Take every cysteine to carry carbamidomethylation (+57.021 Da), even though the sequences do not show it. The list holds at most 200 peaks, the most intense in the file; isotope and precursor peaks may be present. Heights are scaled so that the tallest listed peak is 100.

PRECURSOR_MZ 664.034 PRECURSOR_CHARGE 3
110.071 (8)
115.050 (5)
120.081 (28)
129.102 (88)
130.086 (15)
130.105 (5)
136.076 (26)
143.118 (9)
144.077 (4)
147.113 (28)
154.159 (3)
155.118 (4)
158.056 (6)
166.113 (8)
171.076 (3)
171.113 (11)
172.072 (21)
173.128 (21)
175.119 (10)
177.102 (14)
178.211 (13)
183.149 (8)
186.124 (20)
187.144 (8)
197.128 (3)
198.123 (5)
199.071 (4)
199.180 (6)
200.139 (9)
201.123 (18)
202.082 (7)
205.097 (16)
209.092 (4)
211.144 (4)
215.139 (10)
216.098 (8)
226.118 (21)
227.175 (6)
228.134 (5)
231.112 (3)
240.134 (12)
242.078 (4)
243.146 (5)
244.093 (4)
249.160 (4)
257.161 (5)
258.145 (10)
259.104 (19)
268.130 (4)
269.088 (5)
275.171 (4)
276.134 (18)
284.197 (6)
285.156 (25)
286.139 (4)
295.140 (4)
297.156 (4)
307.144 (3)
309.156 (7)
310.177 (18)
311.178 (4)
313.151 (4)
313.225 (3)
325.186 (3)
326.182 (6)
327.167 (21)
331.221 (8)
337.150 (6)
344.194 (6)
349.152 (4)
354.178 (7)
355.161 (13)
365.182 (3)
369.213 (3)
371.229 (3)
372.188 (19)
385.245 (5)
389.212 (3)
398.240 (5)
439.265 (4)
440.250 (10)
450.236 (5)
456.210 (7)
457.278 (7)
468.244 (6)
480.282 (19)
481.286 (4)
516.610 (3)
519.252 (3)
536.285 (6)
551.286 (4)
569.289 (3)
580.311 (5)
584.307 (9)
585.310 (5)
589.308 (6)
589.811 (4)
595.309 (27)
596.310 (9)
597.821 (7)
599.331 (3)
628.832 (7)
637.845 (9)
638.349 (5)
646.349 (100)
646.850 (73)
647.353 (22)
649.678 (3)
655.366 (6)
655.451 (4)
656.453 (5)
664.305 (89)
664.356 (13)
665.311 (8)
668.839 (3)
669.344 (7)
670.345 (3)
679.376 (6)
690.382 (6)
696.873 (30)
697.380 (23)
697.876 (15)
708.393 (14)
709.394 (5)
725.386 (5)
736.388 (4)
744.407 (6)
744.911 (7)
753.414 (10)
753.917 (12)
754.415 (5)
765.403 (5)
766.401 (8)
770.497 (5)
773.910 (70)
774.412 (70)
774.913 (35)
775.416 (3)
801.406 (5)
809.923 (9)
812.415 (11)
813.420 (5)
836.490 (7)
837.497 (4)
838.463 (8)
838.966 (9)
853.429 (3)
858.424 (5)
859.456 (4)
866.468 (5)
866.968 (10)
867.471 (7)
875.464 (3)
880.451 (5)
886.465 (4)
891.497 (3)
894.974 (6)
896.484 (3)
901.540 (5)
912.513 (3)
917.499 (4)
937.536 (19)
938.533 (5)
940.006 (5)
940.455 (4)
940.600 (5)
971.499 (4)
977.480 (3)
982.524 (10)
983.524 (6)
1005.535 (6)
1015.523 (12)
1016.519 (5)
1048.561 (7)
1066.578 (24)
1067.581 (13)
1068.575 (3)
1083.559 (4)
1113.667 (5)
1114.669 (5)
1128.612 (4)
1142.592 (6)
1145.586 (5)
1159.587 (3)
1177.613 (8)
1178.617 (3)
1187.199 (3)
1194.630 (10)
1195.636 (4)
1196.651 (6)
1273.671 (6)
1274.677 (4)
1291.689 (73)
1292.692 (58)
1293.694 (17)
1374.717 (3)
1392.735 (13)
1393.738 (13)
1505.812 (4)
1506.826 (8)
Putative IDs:
  LSNGILTPQETKIN[Deamidated]GIYK (99%)
Elemental formula: C89H148N22O29 | Calculated mass: 1989.0783 Da
Fragment matches:
| m/z | ion |
|---|---|
| 129.10 | y(1)-H2O |
| 130.09 | y(1)-NH3 |
| 130.11 | y(1)-H2O isotope |
| 136.08 | imm. Y |
| 143.12 | int. GI-CO |
| 144.08 | int. NG-CO |
| 147.11 | y(1) |
| 171.11 | int. GI |
| 172.07 | int. NG |
| 173.13 | a(2) |
| 187.14 | int. LT-CO |
| 197.13 | int. LT-H2O |
| 198.12 | int. PQ-CO |
| 199.18 | int. IL-CO |
| 201.12 | b(2) |
| 202.08 | int. SN |
| 215.14 | int. LT |
| 226.12 | int. PQ |
| 227.18 | int. IL |
| 259.10 | int. SNG |
| 284.20 | int. GIL |
| 285.16 | int. NGI |
| 286.14 | int. IN[Deamidated]G |
| 297.16 | b(3)-H2O |
| 309.16 | int. TPQ-H2O |
| 310.18 | y(2) |
| 311.18 | y(2) isotope |
| 327.17 | int. TPQ |
| 344.19 | a(4) |
| 354.18 | b(4)-H2O |
| 355.16 | b(4)-NH3 |
| 372.19 | b(4) |
| 385.25 | int. GILT |
| 398.24 | int. NGIL |
| 440.25 | int. LTPQ |
| 456.21 | int. TPQE |
| 468.24 | b(5)-NH3 |
| 480.28 | y(4) |
| 481.29 | y(4) isotope |
| 584.31 | int. PQETK |
| 585.31 | int. PQETK isotope |
| 589.31 | y(10)-NH3++ |
| 589.81 | y(10)-NH3++ isotope |
| 595.31 | y(5) |
| 596.31 | y(5) isotope |
| 597.82 | y(10)++ |
| 646.35 | y(11)++ |
| 646.85 | y(11)++ isotope |
| 647.35 | y(11)++ 2nd isotope |
| 696.87 | y(12)++ |
| 697.38 | int. PQETKI |
| 708.39 | y(6) |
| 709.39 | y(6) isotope |
| 744.41 | y(13)-H2O++ |
| 744.91 | y(13)-H2O++ isotope |
| 753.41 | y(13)++ |
| 753.92 | y(13)++ isotope |
| 754.42 | y(13)++ 2nd isotope |
| 836.49 | y(7) |
| 837.50 | y(7) isotope |
| 838.46 | y(15)++ |
| 838.97 | y(15)++ isotope |
| 937.54 | y(8) |
| 938.53 | y(8) isotope |
| 1048.56 | y(9)-H2O |
| 1066.58 | y(9) |
| 1067.58 | y(9) isotope |
| 1068.58 | y(9) 2nd isotope |
| 1177.61 | y(10)-NH3 |
| 1178.62 | y(10)-NH3 isotope |
| 1194.63 | y(10) |
| 1195.64 | y(10) isotope |
| 1273.67 | y(11)-H2O |
| 1274.68 | y(11)-H2O isotope |
| 1291.69 | y(11) |
| 1292.69 | y(11) isotope |
| 1293.69 | y(11) 2nd isotope |
| 1374.72 | y(12)-H2O |
| 1392.74 | y(12) |
| 1393.74 | y(12) isotope |
| 1505.81 | y(13) |

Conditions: This one is from Borreliella burgdorferi. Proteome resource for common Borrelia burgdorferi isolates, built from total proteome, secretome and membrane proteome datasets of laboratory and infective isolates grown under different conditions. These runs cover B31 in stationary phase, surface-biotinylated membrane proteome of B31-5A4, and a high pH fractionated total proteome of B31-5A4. Recorded for this sample: run type: fraction series; strain: B31-5A4; extract: total proteome, high pH reversed-phase fractionation; fraction: fraction 5.